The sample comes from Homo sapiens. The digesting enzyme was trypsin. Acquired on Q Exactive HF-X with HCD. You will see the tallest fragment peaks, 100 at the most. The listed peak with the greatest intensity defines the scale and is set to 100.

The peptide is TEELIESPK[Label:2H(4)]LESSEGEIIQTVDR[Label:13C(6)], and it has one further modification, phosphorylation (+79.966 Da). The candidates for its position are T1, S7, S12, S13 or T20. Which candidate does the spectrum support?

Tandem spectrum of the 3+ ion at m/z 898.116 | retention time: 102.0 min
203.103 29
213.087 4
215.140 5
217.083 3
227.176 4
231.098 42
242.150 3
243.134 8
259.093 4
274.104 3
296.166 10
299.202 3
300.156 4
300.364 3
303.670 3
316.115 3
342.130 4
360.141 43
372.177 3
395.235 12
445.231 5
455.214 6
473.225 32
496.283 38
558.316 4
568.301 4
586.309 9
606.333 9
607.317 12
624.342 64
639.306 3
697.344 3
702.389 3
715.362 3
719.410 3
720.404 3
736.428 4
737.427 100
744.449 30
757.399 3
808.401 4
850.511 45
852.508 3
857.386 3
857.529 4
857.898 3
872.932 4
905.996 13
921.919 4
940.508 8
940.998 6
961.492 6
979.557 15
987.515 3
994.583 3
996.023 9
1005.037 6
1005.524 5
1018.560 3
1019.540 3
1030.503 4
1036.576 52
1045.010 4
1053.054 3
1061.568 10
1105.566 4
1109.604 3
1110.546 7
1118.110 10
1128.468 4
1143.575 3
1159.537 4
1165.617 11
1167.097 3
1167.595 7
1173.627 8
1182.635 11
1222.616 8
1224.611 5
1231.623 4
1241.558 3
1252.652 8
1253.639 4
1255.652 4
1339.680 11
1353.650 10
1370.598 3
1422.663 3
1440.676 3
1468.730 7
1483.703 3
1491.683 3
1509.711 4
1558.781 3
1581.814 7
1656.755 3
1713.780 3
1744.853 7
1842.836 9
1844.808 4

The observation of y_16++ at 905.996, y_12+ at 1339.680 and b_11+ at 1353.650 is consistent with S7 and inconsistent with S12. The assignment to S7 agrees with b_2+ at 231.098, b_3+ at 360.141 and b_4+ at 473.225, while the assignment to T1 does not. The signal assigned to y_16++ at 905.996, y_12+ at 1339.680 and b_11+ at 1353.650 is compatible with S7 and not with S13. Position of the modification: S7. Written out: TEELIES[Phospho]PK[Label:2H(4)]LESSEGEIIQTVDR[Label:13C(6)].

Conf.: near certain
Annotation:
203.10: a_2+
213.09: b_2-H2O+
215.14: int. EL-CO
217.08: int. ES
227.18: int. LI
231.10: b_2+
242.15: int. IQ
243.13: int. EL
259.09: int. EE
274.10: int. SEG
296.17: y_2+
300.16: int. GEI
303.67: y_5-H2O++
316.12: int. EGE
342.13: b_3-H2O+
360.14: b_3+
372.18: int. EEL
395.24: y_3+
445.23: a_4+
455.21: b_4-H2O+
473.23: b_4+
496.28: y_4+
558.32: a_5+
568.30: b_5-H2O+
586.31: b_5+
606.33: y_5-H2O+
607.32: y_5-NH3+
624.34: y_5+
697.34: b_6-H2O+
719.41: y_6-H2O+
720.40: y_6-NH3+
737.43: y_6+
808.40: b_15-H3PO4++
850.51: y_7+
857.39: b_15++
872.93: b_16-H3PO4++
906.00: y_16++
921.92: b_16++
940.51: y_17-H3PO4++
979.56: y_8+
1018.56: y_9-H2O+
1019.54: y_9-NH3+
1036.58: y_9+
1045.01: y_18-H2O++
1061.57: y_19-H3PO4++
1118.11: y_20-H3PO4++
1165.62: y_10+
1167.10: y_20++
1167.60: y_20++ isotope
1182.64: y_21-H3PO4++
1222.62: y_21-H2O++
1224.61: b_10+
1231.62: y_21++
1252.65: y_11+
1339.68: y_12+
1353.65: b_11+
1422.66: b_12-H2O+
1440.68: b_12+
1468.73: y_13+
1509.71: b_13-H2O+
1558.78: b_14-H3PO4+
1581.81: y_14+
1656.76: b_14+
1713.78: b_15+
1744.85: b_16-H3PO4+
1842.84: b_16+